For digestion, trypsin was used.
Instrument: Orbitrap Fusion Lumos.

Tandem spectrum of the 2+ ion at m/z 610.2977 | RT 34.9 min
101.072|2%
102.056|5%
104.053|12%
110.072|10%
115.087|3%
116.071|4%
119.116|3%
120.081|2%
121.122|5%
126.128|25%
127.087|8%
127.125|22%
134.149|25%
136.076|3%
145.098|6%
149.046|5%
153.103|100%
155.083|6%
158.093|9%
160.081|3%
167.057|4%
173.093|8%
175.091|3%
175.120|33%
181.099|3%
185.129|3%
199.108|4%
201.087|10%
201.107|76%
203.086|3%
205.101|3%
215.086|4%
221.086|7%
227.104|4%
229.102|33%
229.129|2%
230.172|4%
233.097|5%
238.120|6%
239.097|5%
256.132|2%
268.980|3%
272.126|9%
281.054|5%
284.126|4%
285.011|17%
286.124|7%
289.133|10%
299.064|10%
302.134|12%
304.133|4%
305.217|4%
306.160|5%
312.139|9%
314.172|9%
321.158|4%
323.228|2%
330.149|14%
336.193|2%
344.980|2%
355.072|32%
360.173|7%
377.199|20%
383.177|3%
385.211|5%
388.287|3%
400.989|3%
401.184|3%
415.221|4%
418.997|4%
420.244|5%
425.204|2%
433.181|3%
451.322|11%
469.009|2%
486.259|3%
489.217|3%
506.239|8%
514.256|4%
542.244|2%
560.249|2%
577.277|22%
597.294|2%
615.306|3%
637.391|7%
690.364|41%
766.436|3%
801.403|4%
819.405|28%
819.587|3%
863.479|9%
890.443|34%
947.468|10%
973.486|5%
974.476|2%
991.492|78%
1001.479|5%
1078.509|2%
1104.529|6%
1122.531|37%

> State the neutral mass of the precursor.
Evaluating 2 × (m/z − 1.00728) gives 1218.581 Da.

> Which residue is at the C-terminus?
Residue: arginine (R).

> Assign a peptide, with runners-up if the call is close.
PMTAELAEAMR
Chance of being right: 99%

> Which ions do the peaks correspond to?
  102.06 immonium E
  104.05 immonium M
  145.10 int TA-CO
  155.08 int TA-H2O
  158.09 y1-NH3
  173.09 int TA
  175.09 int AM-CO
  175.12 y1
  185.13 int LA
  201.09 int AE
  201.11 a2
  203.09 int AM
  205.10 int MT-CO
  215.09 int MT-H2O
  229.10 b2
  233.10 int MT
  272.13 int AEA
  284.13 int TAE-H2O
  286.12 int MTA-H2O
  289.13 y2-NH3
  302.13 int TAE
  304.13 int MTA
  306.16 y2
  312.14 b3-H2O
  314.17 int AEL
  330.15 b3
  360.17 y3-NH3
  377.20 y3
  383.18 b4-H2O
  385.21 int AELA
  401.18 b4
  415.22 int TAEL
  489.22 y4-NH3
  506.24 y4
  560.25 y5-NH3
  577.28 y5
  690.36 y6
  819.41 y7
  890.44 y8
  973.49 y9-H2O
  991.49 y9
  1104.53 y10-H2O
  1122.53 y10